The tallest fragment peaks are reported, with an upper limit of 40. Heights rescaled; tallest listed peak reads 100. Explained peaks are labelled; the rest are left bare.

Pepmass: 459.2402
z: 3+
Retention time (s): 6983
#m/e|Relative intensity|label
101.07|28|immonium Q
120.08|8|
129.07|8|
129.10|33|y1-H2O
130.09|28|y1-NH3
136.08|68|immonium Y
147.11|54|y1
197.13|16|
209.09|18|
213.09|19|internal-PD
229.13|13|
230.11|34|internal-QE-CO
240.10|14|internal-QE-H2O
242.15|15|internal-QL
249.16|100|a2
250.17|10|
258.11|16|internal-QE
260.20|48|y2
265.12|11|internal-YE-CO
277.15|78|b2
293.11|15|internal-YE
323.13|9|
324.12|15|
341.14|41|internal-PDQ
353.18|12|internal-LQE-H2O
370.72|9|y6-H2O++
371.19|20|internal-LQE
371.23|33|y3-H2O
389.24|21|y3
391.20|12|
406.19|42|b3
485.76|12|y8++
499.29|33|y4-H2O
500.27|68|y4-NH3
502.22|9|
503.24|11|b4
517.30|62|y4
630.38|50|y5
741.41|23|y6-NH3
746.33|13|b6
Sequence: LYEPDQLQELK [near certain, 99%]
Mods: none
Theoretical neutral mass: 1374.7031 Da
Error: -3.1 ppm
Intensity explained: 89%
Cleavages seen: 8 of 10
Protein match: Constitutive coactivator of PPAR-gamma-like protein 1 (FAM120A, Q9NZB2)
Location: 748-758
Protein's organism: Homo sapiens

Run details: Sample organism: Homo sapiens. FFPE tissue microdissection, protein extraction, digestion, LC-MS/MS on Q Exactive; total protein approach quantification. Conditions of this sample: material: colorectal tissue, microdissected cells (FFPE); clinical group: adenoma. The peptides come from proteins digested with trypsin. Fragmentation used: HCD.